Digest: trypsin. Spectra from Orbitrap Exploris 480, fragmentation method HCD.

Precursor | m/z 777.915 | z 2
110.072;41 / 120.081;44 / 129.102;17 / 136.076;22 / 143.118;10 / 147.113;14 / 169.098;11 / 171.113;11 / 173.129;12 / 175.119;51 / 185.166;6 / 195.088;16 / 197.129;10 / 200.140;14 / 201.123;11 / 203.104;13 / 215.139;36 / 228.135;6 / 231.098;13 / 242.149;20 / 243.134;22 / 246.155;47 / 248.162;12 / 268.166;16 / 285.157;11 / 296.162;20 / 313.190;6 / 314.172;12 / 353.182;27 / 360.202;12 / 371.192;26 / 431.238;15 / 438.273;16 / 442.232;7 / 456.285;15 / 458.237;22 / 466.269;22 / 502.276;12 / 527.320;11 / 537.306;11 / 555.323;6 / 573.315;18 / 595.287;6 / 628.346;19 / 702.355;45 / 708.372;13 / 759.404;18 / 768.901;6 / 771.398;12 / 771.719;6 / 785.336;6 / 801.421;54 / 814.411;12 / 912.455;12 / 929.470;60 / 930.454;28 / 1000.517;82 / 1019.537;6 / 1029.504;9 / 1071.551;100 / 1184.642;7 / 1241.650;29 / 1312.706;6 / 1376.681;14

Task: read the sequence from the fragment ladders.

Given a precursor m/z of 777.915 and a charge of 2+, the neutral mass equals 1553.815 Da.

Take water plus a proton (19.018) as the start and read the y series from the C-terminus:
y1 175.119: +156.101 = R
y3 360.202: +185.083 = maybe A + N, or G + Q; order not shown
y4 431.238: +71.036 = A
y5 502.276: +71.038 = A
y6 573.315: +71.039 = A
y7 702.355: +129.040 = E
y8 801.421: +99.066 = V
y9 929.470: +128.049 = Q
y10 1000.517: +71.047 = A
y11 1071.551: +71.034 = A
y12 1184.642: +113.091 = L/I
y13 1241.650: +57.008 = G
y14 1312.706: +71.056 = A
From the last y ion up to MH+: 242.12 = maybe E + L/I, or N + Q; order not shown

b ions read from the N-terminal end; the starting point is a proton (1.007):
b2 243.134: +242.127 = maybe E + L/I, or K + N; order not shown
b3 314.172: +71.038 = A
b4 371.192: +57.020 = G
b6 555.323: +184.131 = maybe A + L/I; order not shown

From these steps alone: {242.127}AGLAAQVEAAA{185.083}R. L is written for L/I.

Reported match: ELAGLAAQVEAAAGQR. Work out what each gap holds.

EL weighs 242.127, for the gap of 242.127.
GQ weighs 185.080, for the gap of 185.083.
The whole peptide comes to 1553.816 Da, against 1553.815 measured.

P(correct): 99%
What each peak is: internal GL-CO (143.12) | internal GL (171.11) | y(1) (175.12) | internal QV-CO (200.14) | a(2) (215.14) | internal QV (228.14) | internal LAG (242.15) | b(2) (243.13) | b(3)-H2O (296.16) | internal AGLA (313.19) | b(3) (314.17) | b(4)-H2O (353.18) | y(3) (360.20) | b(4) (371.19) | y(4) (431.24) | b(5)-H2O (466.27) | y(5) (502.28) | a(6) (527.32) | b(6)-H2O (537.31) | b(6) (555.32) | y(6) (573.32) | y(7) (702.36) | parent-H2O 2+ (768.90) | y(8) (801.42) | y(9)-NH3 (912.46) | y(9) (929.47) | y(10) (1000.52) | y(11) (1071.55) | y(12) (1184.64) | y(13) (1241.65) | y(14) (1312.71)